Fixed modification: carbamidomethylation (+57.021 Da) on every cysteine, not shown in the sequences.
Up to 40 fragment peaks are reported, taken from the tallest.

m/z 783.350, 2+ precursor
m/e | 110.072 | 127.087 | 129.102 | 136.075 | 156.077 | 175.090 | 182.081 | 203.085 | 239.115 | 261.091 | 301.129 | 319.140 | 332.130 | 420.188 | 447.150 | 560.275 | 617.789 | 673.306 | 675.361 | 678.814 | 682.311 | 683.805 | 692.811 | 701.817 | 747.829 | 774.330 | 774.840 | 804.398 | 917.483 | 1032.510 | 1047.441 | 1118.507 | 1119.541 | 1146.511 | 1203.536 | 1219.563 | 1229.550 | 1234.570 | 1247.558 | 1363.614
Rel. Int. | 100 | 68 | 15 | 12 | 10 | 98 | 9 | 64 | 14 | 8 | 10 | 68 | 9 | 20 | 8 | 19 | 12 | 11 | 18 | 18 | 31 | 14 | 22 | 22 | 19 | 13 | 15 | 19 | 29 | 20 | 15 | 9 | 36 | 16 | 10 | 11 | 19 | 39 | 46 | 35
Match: AMEDSDLERVTHY
P(correct): 99%
Modified residues: none
Theoretical neutral mass: 1564.6828 Da
Explained intensity: 85%
Bonds covered: 12 of 12
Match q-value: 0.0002
Source protein: Phytanoyl-CoA hydroxylase-interacting protein (PHYHIP, Q92561)
Residues: 25-37
Protein's organism: Homo sapiens
Residues whose order the peaks leave open: none
Peaks accounted for: 110.072 -> immonium H | 136.075 -> immonium Y | 175.090 -> a2 | 182.081 -> y1 | 203.085 -> b2 | 239.115 -> internal TH | 261.091 -> internal ME | 301.129 -> y2-H2O | 319.140 -> y2 | 332.130 -> b3 | 420.188 -> y3 | 447.150 -> b4 | 560.275 -> y9^2+ | 617.789 -> y10^2+ | 673.306 -> y11-H2O^2+ | 675.361 -> y5 | 682.311 -> y11^2+ | 683.805 -> b12-H2O^2+ | 692.811 -> b12^2+ | 747.829 -> y12^2+ | 774.840 -> precursor-NH3^2+ | 804.398 -> y6 | 917.483 -> y7 | 1032.510 -> y8 | 1047.441 -> b9 | 1118.507 -> a10 | 1119.541 -> y9 | 1146.511 -> b10 | 1219.563 -> a11 | 1229.550 -> b11-H2O | 1234.570 -> y10 | 1247.558 -> b11 | 1363.614 -> y11

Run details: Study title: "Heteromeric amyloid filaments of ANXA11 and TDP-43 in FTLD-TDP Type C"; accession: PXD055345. Material from Homo sapiens was analysed. Sarkosyl-insoluble filaments, HFIP disassembly, urea, reduction/alkylation, chymotrypsin digestion, STAGE-tip fractionation (5-60% MeCN), nanoLC C18, Q Exactive Plus, DDA top15. Cleaved with chymotrypsin. Acquisition details: instrument Q Exactive Plus, fragmentation HCD.